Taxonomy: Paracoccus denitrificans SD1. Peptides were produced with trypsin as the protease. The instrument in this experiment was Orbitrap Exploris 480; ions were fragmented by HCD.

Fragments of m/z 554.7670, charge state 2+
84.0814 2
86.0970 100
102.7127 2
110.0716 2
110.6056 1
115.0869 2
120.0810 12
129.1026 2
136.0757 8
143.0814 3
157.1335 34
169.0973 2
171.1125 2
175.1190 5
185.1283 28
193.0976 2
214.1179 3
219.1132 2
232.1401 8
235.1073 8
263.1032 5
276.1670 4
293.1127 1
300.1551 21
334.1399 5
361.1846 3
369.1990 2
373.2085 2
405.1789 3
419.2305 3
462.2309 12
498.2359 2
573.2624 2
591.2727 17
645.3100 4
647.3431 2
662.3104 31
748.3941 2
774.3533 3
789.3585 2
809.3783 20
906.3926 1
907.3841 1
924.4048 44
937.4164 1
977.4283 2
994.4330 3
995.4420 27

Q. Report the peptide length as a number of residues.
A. It has 10 residues.

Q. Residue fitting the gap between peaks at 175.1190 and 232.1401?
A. gap=57.0211; residue=glycine (G); residue mass=57.0215

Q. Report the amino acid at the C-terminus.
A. It is arginine (R).

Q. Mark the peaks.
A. y1+ (175.1190) | y2+ (232.1401) | y3+ (361.1846) | y4+ (462.2309) | y5+ (591.2727) | y6+ (662.3104) | y7+ (809.3783) | y8+ (924.4048) | y9+ (995.4420) | b2+ (185.1283) | b3+ (300.1551) | y5-H2O+ (573.2624) | y8-H2O+ (906.3926) | y8-NH3+ (907.3841) | y9-H2O+ (977.4283) | a2+ (157.1335) | int. FA (219.1132) | int. DF-CO (235.1073) | int. DF (263.1032) | int. ADF (334.1399) | int. ADFA (405.1789) | imm(L/I) (86.0970) | imm(F) (120.0810)

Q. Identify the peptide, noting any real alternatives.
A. IADFAETEGR
Match probability: 99%
Close rivals: n/a
Probable co-eluting peptide: LGYEFEGHR, charge 2, m/z 554.26; its peaks: b2+ (171.1125) | y3+ (369.1990) | y5+ (645.3100) | y6+ (774.3533) | y7+ (937.4164) | y8+ (994.4330)